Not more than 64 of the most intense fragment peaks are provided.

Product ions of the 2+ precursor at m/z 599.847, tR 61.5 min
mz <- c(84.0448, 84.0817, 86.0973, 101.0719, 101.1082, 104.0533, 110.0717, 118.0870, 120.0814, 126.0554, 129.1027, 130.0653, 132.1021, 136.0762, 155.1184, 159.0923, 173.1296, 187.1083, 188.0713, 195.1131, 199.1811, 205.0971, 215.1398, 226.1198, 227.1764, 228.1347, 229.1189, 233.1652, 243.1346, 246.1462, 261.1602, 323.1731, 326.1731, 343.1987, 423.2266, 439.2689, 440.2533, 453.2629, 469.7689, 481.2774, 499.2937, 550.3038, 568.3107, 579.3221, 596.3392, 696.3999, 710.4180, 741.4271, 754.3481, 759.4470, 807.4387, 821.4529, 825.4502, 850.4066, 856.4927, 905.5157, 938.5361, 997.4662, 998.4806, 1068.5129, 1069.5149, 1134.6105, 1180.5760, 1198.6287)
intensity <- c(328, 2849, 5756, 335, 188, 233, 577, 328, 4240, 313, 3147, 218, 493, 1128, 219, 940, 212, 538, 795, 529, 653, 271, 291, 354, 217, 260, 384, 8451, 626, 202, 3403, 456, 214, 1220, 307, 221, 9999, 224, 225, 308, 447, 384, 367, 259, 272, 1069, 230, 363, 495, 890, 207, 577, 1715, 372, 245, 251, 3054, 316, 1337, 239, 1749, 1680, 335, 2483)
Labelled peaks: immonium E-H2O 84.0448, immonium K-NH3 84.0817, immonium L/I 86.0973, immonium Q 101.0719, immonium K 101.1082, y1 118.0870, immonium F 120.0814, int. PP 195.1131, int. II-CO 199.1811, int. IE-CO 215.1398, int. QP 226.1198, int. II 227.1764, y2-H2O 228.1347, y2-NH3 229.1189, a2 233.1652, int. IE 243.1346, y2 246.1462, b2 261.1602, int. QPP 323.1731, y3-NH3 326.1731, y3 343.1987, y4-NH3 423.2266, y4 440.2533, y8++ 469.7689, y5 568.3107, y6 696.3999, b6-H2O 741.4271, b6 759.4470, y7-H2O 807.4387, y7 825.4502, b7 856.4927, y8 938.5361
Call: FIIEKQPPQV, confident, 99%
Mods: none
Formula: C57H91N13O15
Bonds covered: 8 of 9
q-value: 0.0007

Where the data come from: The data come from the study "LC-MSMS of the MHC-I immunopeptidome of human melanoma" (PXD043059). The sample material stems from Homo sapiens. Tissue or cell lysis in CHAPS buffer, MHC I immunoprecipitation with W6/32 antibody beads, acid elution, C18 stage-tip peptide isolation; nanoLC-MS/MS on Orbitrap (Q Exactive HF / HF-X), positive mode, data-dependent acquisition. Sample preparation did not include digestion with a protease.